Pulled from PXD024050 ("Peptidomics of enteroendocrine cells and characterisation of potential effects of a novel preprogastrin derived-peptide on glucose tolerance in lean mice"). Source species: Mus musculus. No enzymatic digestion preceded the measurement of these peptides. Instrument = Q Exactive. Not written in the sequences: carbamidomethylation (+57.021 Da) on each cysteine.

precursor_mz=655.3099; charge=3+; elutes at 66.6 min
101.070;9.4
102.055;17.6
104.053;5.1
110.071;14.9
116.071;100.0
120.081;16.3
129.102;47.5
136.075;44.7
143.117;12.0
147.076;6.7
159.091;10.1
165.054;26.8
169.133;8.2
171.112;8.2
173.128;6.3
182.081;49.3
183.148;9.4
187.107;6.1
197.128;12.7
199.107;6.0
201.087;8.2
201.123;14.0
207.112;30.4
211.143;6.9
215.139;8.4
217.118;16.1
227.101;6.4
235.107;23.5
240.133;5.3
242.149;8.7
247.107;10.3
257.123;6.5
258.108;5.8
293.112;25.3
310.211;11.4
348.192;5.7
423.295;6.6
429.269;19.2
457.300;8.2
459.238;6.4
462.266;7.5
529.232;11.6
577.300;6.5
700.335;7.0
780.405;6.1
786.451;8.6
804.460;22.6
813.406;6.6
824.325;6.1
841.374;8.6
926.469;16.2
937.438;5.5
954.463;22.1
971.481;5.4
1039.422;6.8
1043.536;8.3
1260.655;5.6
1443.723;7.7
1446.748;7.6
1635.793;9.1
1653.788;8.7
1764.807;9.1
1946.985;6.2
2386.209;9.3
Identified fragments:
ion	m/z
y1	182.081
b2	258.108
b4	529.232
b7	841.374
b8	954.463
b15	1653.788
y2-H2O	293.112
b8-NH3	937.438
b15-H2O	1635.793
b16-H2O	1764.807
a1	101.070
a8	926.469
Imm-E	102.055
Imm-Y	136.075
Imm-W	159.091
Proposed sequence: QERDPTNIKWGEAGAEY
Reliability: 90%
Mods: none; Bond coverage: 6 of 16; Precursor neutral mass: 1962.908 Da; Order not shown by the fragments: Q1-E2, R3-D4, P5-N7, K9-A15